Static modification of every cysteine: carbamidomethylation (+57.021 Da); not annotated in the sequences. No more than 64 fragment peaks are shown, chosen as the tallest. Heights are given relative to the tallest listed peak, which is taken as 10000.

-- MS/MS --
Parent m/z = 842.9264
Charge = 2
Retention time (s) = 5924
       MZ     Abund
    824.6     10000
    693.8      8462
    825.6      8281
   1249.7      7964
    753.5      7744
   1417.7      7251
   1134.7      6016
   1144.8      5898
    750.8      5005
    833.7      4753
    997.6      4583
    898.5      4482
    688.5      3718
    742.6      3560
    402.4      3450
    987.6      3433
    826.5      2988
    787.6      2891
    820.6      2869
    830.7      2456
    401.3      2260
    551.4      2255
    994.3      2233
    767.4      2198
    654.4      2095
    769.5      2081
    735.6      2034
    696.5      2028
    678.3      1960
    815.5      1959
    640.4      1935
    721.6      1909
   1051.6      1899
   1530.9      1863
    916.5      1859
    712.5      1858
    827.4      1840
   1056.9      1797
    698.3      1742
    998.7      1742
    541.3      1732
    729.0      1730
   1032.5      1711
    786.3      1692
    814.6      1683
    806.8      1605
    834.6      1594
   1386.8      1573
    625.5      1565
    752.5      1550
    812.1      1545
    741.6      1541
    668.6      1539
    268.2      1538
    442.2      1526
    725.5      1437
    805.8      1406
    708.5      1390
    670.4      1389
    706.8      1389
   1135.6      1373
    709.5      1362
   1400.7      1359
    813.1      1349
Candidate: ALNHDFAEVFTGDIK[Label:13C(6)15N(2)]
ID confidence: 0.99
PTMs: a heavy SILAC label on K15; Molecular formula: C70[13C]6H113N17[15N]2O24; Calculated mass: 1683.8348 Da; Cleavages seen: 11 of 14; Species: Staphylococcus aureus; Order taken from the database: A1-L2, T11-D13
Fragment ions: y2+ (268.2); y5+ (541.3); b5+ (551.4); y11++ (625.5); a6+ or y6-H2O+ (670.4); y6+ (688.5); y12++ (693.8); b6+ (698.3); y13++ (750.8); b7+ or y7-H2O+ (769.5); y7+ (787.6); parent-H2O++ (833.7); b8+ (898.5); y8+ (916.5); y9+ (987.6); b9+ (997.6); b9+ M+1 (998.7); y10+ (1134.7); y10+ M+1 (1135.6); b10+ (1144.8); y11+ (1249.7); y12+ (1386.8); b13-NH3+ (1400.7); b13+ (1417.7); b14+ (1530.9)

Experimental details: The material is from Staphylococcus aureus subsp. aureus str. Newman. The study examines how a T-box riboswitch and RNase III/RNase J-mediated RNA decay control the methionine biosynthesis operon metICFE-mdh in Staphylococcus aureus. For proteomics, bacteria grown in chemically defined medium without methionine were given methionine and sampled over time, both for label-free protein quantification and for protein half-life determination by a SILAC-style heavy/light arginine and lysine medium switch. Digestion protease: trypsin. The fragments were produced by CID. Fragment masses are of low resolution, good to about 0.5 m/z.